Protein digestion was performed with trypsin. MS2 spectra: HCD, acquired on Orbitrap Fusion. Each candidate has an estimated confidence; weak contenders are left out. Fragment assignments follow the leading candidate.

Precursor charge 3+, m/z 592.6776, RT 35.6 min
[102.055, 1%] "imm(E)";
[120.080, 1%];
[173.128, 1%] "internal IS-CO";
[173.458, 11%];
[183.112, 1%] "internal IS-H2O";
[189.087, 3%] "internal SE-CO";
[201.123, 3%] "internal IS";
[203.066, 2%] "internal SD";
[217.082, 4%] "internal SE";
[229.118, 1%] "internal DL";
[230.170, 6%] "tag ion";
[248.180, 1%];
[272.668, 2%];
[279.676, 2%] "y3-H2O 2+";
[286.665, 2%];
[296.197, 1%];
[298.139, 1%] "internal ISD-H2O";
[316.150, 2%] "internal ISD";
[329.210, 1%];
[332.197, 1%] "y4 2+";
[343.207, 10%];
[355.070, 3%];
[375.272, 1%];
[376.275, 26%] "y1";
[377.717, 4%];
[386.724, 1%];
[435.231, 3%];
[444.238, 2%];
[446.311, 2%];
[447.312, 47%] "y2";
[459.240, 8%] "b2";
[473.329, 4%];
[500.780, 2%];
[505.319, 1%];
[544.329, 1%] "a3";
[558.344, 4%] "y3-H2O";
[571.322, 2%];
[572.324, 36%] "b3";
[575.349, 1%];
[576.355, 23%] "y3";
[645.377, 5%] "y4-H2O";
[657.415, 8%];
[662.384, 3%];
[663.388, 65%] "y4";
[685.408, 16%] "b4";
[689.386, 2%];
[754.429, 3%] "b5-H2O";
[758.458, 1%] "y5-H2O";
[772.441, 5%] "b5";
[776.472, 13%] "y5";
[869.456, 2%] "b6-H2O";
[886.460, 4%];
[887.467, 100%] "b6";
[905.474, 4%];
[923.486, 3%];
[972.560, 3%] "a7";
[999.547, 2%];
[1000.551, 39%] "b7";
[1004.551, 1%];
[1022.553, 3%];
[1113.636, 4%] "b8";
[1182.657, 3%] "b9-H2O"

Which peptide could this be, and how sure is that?
  [+229.1629]-NDLISDLLSEAK[+229.1629] [0.99]
Likely also present: [+229.1629]-IMNTFSVVPSPK[+229.1629], charge 3, m/z 593.35; its peaks: 473.329 (y2), 657.415 (y4), 689.386 (b4), 923.486 (b6), 1022.553 (b7)